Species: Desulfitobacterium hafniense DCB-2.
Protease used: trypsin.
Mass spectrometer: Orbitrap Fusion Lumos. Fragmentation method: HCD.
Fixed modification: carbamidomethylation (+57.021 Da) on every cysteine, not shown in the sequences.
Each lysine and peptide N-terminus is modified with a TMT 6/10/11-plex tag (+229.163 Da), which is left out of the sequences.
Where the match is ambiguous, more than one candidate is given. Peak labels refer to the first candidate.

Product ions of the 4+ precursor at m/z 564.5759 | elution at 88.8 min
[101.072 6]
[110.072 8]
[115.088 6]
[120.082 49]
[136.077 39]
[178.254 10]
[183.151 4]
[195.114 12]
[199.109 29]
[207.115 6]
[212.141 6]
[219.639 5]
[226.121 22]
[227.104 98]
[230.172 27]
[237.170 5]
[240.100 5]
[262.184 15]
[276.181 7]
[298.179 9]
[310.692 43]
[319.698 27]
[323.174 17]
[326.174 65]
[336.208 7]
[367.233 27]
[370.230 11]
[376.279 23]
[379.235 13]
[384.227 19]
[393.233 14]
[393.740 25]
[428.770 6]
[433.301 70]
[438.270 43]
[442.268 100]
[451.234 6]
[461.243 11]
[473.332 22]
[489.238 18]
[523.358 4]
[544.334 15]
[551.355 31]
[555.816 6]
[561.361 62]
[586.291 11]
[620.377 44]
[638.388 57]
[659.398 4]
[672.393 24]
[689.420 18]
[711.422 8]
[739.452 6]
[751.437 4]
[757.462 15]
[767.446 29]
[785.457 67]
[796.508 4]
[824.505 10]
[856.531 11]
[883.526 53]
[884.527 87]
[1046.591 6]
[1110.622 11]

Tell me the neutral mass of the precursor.
2254.274 Da, found by subtracting 1.00728 from the m/z and multiplying the difference by 4.

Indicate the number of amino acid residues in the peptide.
Length: 16 residues.

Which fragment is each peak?
y6++ = 442.268, internal PE = 227.104, b6+ = 884.527, y2+ = 433.301, b5+ = 785.457, internal VPE = 326.174, y3+ = 561.361, b4+ = 638.388, y6+ = 883.526, imm. F = 120.082, b4-H2O+ = 620.377, b2+ = 438.270, b4-H2O++ = 310.692, imm. Y = 136.077, b3+ = 551.355, internal PE-CO = 199.109, b5-H2O+ = 767.446, b4++ = 319.698, b1+ = 367.233, intact tag = 230.172, y5++ = 393.740, y4-NH3+ = 672.393, y1+ = 376.279, internal PQ = 226.121, b5-H2O++ = 384.227, y4+ = 689.420, internal PEVY = 489.238, internal PPQ = 323.174, y3-NH3+ = 544.334, a5+ = 757.462, b5++ = 393.233, internal PP = 195.114, a6+ = 856.531, b8+ = 1110.622, internal PEVYP = 586.291, imm. H = 110.072, b3++ = 276.181, y7+ = 1046.591, b8++ = 555.816, internal PPQQ = 451.234, imm. Q = 101.072, b2++ = 219.639, a3+ = 523.358

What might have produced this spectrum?
HAISFVPEVYPPQQGK
Confidence in the match: 99%

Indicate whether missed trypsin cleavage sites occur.
The peptide contains none.

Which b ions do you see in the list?
b1, b2, b3, b4, b5, b6 and b8.

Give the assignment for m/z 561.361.
The signal at m/z 561.361 corresponds to y3+, namely the last 3 residues (QGK), charge 1+.